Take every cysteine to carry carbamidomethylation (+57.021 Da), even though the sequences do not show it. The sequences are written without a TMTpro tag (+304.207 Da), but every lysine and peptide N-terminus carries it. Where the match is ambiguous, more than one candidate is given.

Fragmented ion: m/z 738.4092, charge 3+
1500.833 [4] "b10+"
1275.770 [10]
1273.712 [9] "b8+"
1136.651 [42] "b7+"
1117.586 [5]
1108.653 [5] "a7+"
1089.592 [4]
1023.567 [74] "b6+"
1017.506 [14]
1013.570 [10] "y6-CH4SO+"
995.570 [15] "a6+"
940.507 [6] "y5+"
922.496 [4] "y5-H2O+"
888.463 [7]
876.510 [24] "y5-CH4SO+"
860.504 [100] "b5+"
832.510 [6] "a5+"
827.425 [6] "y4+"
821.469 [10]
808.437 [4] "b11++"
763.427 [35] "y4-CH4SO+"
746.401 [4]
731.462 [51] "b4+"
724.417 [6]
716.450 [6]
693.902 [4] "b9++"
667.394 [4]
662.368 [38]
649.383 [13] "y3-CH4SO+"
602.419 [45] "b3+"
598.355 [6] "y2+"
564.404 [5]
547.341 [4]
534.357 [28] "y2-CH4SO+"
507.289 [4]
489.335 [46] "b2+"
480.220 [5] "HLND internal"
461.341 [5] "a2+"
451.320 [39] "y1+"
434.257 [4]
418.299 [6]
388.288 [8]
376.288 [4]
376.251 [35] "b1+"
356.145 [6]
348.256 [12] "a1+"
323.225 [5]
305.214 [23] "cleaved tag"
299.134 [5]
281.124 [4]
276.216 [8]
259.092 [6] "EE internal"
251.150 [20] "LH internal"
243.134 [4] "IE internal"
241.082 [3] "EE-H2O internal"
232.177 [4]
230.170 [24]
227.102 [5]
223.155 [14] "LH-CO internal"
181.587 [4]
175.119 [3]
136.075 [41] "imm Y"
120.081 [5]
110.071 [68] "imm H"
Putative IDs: {"AIIEEYLHLNDM(ox)K": 0.99}
Modifications: oxidation on M12
Formula: C87[13C]14H163N19[15N]4O29S
Calculated monoisotopic mass: 2212.2059 Da
Precursor mass error: -0.1 ppm
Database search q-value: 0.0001
Species: Mus musculus
Observed mass: 2212.206 Da

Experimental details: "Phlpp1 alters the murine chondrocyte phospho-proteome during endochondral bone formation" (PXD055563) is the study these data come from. Sample species: Mus musculus. Recorded for this sample: material: chondrocytes; extract: total protein (unenriched); fraction: 08. Proteolysis was carried out with trypsin. These spectra were measured on Orbitrap Fusion Lumos.